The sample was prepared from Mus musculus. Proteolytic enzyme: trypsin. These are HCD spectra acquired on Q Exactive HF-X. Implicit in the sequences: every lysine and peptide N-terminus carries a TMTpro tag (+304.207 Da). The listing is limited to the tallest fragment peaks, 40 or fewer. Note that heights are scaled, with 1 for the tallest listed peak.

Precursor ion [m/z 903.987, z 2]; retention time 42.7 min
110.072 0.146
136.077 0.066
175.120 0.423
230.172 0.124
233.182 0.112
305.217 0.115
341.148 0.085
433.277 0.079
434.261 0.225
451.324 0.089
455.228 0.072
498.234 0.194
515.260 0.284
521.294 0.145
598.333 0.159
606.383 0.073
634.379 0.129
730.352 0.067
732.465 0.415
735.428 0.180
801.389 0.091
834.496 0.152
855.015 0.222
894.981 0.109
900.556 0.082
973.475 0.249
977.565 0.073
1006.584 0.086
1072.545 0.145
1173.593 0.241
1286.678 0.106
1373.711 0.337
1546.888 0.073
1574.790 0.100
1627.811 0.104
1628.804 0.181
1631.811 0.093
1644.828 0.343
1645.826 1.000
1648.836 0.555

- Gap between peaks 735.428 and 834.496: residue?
  Gap 99.068: valine (V), residue mass 99.068.

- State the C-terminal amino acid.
  Arginine (R).

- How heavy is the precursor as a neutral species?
  Evaluating 2 × (m/z − 1.00728) gives 1805.959 Da.

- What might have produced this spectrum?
  ESLTVATASQPGADR, 0.99

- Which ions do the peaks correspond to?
  175.120: y1
305.217: whole tag
341.148: internal-PGAD
434.261: b1
498.234: y5-NH3
515.260: y5
521.294: b2
606.383: a3
634.379: b3
730.352: y7
735.428: b4
801.389: y8
834.496: b5
894.981: precursor-H2O(2+)
973.475: y10
1006.584: b7
1072.545: y11
1173.593: y12
1286.678: y13
1373.711: y14

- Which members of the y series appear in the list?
  y1, y5, y7, y8, y10, y11, y12, y13 and y14.